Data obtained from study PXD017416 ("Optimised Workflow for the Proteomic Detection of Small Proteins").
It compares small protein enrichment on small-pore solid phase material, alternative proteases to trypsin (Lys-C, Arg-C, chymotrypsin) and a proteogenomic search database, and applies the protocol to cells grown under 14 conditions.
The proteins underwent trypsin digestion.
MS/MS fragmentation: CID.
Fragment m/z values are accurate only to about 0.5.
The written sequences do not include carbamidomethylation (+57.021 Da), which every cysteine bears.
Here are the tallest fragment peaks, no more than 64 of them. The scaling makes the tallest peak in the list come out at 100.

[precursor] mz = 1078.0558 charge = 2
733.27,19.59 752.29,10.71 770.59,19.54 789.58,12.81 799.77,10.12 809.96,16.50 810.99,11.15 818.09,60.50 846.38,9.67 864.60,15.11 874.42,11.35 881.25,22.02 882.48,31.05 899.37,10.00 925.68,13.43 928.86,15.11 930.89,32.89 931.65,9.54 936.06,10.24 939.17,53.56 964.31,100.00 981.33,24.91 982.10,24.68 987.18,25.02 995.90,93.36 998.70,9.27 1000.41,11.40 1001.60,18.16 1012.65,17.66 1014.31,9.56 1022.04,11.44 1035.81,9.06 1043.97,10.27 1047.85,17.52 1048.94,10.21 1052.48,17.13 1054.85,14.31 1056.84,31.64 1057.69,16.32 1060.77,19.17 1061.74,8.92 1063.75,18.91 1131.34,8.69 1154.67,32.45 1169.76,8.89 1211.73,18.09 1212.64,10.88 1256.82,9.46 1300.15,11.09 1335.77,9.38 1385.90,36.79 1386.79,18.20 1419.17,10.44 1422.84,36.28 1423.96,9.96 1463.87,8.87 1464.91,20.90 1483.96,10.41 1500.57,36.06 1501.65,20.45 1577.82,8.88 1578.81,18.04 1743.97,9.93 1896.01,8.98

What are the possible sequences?
- IDALNKDERVGPNPDELLF (confidence 99%)

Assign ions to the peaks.
y6 733.27; b7 770.59; b15 2+ 818.09; b8-NH3 or b16 2+ 882.48; b8 899.37; y16 2+ 928.86; b17 2+ 939.17; y17 2+ 964.31; b18 2+ 995.90; y9 1001.60; b10 1154.67; b11 1211.73; b11 isotope 1212.64; y11 1256.82; y12 1385.90; y12 isotope 1386.79; b13 1422.84; b13 isotope 1423.96; y13 1500.57; y13 isotope 1501.65